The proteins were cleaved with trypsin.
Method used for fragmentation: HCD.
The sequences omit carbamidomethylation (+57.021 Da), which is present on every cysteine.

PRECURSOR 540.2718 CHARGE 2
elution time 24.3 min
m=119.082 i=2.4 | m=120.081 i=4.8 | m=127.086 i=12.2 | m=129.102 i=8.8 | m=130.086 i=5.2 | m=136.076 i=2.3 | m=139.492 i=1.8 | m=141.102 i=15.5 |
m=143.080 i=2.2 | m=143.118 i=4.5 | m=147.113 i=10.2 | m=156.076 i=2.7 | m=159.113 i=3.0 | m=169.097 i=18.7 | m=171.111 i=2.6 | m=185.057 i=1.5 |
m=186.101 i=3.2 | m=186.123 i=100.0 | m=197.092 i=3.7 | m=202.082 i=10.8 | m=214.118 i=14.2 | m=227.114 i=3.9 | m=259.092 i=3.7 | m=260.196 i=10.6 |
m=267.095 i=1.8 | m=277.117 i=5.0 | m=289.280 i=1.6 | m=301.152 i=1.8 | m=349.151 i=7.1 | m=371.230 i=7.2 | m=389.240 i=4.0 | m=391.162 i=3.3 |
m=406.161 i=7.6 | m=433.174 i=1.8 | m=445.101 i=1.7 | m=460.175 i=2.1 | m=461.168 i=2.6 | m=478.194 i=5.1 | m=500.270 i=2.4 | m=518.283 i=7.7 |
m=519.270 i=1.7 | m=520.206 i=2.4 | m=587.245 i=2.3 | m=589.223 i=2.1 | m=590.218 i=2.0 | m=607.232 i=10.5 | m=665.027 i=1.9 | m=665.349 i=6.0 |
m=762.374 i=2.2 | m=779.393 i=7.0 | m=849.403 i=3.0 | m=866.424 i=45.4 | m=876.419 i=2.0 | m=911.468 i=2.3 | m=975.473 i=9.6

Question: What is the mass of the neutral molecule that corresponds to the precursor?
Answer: Taking the proton mass 1.00728 off the m/z and then multiplying by 2 gives 1078.529 Da.

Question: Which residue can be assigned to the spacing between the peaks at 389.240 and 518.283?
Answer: The residue mass of glutamate (E) is 129.043, which matches the gap of 129.043.

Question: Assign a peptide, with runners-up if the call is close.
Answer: NVSNFEEIK
P(correct): 99%

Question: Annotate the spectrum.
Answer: 120.081: immonium F, 129.102: y1-H2O, 130.086: y1-NH3, 147.113: y1, 186.123: a2, 197.092: b2-NH3, 202.082: int. SN, 214.118: b2, 259.092: int. EE, 260.196: y2, 277.117: int. FE, 301.152: b3, 349.151: int. SNF, 371.230: y3-H2O, 389.240: y3, 391.162: int. NFE, 406.161: int. FEE, 478.194: int. SNFE, 500.270: y4-H2O, 518.283: y4, 520.206: int. NFEE, 665.349: y5, 762.374: y6-NH3, 779.393: y6, 849.403: y7-NH3, 866.424: y7

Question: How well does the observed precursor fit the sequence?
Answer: The m/z calculates to 540.2720, so the error is -0.4 ppm.